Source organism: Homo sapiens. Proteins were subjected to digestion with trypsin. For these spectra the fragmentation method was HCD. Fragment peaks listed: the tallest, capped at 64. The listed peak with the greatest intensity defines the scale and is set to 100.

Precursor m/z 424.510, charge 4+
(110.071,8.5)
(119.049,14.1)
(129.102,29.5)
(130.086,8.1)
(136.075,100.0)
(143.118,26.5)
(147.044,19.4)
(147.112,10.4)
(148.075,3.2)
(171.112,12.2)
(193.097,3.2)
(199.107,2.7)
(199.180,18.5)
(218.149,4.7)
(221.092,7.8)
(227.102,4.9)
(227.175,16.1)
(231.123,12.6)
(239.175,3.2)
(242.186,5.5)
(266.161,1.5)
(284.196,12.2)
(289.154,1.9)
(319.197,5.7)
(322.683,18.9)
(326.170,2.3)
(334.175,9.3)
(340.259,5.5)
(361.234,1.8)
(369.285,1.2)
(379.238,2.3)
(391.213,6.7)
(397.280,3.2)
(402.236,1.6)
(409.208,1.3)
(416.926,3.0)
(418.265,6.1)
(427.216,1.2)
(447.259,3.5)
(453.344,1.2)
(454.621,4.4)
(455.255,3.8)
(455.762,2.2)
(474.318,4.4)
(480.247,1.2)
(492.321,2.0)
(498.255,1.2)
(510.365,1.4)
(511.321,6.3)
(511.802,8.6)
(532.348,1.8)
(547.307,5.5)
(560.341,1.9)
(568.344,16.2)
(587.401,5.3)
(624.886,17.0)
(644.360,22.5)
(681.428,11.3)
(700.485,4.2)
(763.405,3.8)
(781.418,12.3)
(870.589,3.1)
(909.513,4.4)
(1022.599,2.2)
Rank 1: YGLLLLLKHPEVTAK (99%)
Monoisotopic mass: 1694.0131 Da
Explained intensity: 84%
Bonds covered: 14 of 14
Source protein: Cytochrome P450 2C8 (CYP2C8, P10632)
Residues: 308-322
Observed mass: 1694.011 Da
Order not shown by the fragments: none
Fragment assignments:
Imm-H	110.071
y1-H2O	129.102
y1-NH3	130.086
Imm-Y	136.075
int(GL-CO)	143.118
y1	147.112
int(GL)	171.112
a2	193.097
int(PE-CO)	199.107
int(LL-CO)	199.180
y2	218.149
b2	221.092
int(PE)	227.102
int(LL)	227.175
int(LK)	242.186
int(KH)	266.161
int(GLL)	284.196
y3	319.197
y6 2+	322.683
int(PEV)	326.170
b3	334.175
int(LLL)	340.259
y7 2+	391.213
int(GLLL)	397.280
y11 3+	416.926
y4	418.265
int(PEVT)	427.216
b4	447.259
int(LLLL)	453.344
y12 3+	454.621
int(PEVTA)	498.255
y14 3+	511.321
y9 2+	511.802
a5	532.348
y5	547.307
b5	560.341
y10 2+	568.344
y11 2+	624.886
y6	644.360
y12 2+	681.428
y7-H2O	763.405
y7	781.418
y8	909.513
y9	1022.599